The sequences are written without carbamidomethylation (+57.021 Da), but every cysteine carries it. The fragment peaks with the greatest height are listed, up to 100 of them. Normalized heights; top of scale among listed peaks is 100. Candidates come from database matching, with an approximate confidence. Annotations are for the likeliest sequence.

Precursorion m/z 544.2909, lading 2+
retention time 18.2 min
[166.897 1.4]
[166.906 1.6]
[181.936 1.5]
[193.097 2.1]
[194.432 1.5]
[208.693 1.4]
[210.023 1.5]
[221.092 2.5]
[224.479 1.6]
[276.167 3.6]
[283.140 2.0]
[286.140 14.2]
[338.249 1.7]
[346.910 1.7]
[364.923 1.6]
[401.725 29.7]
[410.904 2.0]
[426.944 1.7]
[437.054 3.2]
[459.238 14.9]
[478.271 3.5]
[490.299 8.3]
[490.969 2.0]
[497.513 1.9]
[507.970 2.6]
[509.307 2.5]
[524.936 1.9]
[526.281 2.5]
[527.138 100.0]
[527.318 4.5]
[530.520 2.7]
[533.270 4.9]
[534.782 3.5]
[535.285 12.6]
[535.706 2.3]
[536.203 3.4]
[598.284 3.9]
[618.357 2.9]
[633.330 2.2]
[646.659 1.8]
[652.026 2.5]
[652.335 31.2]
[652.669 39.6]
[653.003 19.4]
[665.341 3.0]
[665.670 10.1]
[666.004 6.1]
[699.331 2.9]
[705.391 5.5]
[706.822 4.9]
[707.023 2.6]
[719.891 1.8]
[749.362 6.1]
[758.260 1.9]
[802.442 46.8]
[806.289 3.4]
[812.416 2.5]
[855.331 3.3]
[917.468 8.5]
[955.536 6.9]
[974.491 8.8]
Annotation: 276.167: y2+; 490.299: y4+; 618.357: y5+; 705.391: y6+; 802.442: y7+; 401.725: y7++; 917.468: y8+; 459.238: y8++; 974.491: y9+; 286.140: b3+; 598.284: b6+; 699.331: b7+; 812.416: b8+; 535.285: parent-H2O++
Peptide matches: {"IGDPSQTITR": "firm"}
PTMs: none
Chemical formula: C45H78N14O17
Error: +0.3 ppm
Bond coverage: 8 of 9
Organism: Staphylococcus aureus
Measured neutral mass: 1086.567 Da
Stretches of unproven order: T9-R10

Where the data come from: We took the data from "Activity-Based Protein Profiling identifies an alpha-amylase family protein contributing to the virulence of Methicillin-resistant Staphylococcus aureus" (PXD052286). Organism: Staphylococcus aureus. Recorded for this sample: strain: USA300 JE2; material: cells; medium: tryptic soy agar with 100 mM MgCl2; time: 24 h growth; extract: streptavidin enrichment of probe-labelled proteins. The proteins had been digested by trypsin. Instrument used: LTQ Orbitrap. Fragmentation used: CID.